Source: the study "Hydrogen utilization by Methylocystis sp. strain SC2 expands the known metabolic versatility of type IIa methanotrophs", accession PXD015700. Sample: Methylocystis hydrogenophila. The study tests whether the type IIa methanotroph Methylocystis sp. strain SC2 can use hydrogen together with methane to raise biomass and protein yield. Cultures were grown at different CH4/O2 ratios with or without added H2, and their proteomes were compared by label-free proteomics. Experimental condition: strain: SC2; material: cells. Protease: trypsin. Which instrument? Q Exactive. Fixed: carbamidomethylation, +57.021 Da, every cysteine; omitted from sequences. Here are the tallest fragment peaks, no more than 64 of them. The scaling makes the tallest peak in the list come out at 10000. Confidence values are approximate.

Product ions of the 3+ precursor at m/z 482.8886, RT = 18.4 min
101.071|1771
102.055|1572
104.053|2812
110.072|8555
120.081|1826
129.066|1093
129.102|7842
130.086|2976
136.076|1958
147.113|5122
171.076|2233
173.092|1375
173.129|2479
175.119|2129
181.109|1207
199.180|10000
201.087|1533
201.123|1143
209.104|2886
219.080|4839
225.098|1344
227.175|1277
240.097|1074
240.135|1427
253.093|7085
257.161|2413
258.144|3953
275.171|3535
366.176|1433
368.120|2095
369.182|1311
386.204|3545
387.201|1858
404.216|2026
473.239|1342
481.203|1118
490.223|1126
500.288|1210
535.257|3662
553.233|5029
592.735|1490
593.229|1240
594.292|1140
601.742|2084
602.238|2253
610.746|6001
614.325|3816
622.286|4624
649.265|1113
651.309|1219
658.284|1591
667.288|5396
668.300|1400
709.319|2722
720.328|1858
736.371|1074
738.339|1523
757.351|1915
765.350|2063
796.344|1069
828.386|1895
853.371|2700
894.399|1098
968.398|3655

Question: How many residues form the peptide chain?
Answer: Residues: 13.

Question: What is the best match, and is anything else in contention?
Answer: LIDHDGSSSMEQK (high)

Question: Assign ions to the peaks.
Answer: 147.113 (y1) | 275.171 (y2) | 404.216 (y3) | 535.257 (y4) | 622.286 (y5) | 709.319 (y6) | 796.344 (y7) | 853.371 (y8) | 968.398 (y9) | 553.233 (y10++) | 610.746 (y11++) | 667.288 (y12++) | 227.175 (b2) | 240.135 (b4++) | 594.292 (b5) | 651.309 (b6) | 738.339 (b7) | 129.102 (y1-H2O) | 130.086 (y1-NH3) | 257.161 (y2-H2O) | 258.144 (y2-NH3) | 386.204 (y3-H2O) | 601.742 (y11-H2O++) | 602.238 (y11-NH3++) | 658.284 (y12-H2O++) | 720.328 (b7-H2O) | 894.399 (b9-H2O) | 199.180 (a2) | 219.080 (internal-SM) | 225.098 (internal-DH-CO) | 253.093 (internal-DH) | 366.176 (internal-IDH) | 368.120 (internal-DHD) | 481.203 (internal-IDHD) | 101.071 (imm Q) | 102.055 (imm E) | 104.053 (imm M) | 110.072 (imm H)

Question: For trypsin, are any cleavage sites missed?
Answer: It has none.